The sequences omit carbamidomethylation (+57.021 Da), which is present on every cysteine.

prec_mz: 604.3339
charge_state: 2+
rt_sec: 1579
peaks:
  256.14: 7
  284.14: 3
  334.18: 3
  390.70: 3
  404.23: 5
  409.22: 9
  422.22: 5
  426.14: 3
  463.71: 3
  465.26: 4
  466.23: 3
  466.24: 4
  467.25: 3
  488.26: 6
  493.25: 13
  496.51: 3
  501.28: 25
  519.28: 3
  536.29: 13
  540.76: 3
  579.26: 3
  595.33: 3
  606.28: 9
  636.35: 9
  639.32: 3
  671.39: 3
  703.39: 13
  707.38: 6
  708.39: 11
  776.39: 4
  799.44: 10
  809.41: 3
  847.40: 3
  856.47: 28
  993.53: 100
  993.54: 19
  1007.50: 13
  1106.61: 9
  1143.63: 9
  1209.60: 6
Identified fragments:
404.23 y3
409.22 b4
466.24 b5
501.28 y4
595.33 p-H2O^2
636.35 b7
671.39 y6
707.38 b8
799.44 y8
856.47 y9
993.53 y10
1106.61 y11
Sequence: TLHGGAVAPWAK
ID confidence: firm
Other contenders: nothing close
Precursor error: +1.9 ppm; Matched intensity: 55%; Protein match: UvrABC system protein A (uvrA, A0A0H3CB72); Position in protein: 309-320; Protein's organism: Caulobacter vibrioides; Precursor neutral mass: 1206.653 Da

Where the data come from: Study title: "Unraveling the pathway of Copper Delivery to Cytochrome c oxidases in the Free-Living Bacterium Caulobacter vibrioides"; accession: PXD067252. organism=Caulobacter vibrioides NA1000. The sample: strain: NA1000; material: whole cells. The digestion used trypsin. Spectra from timsTOF Pro.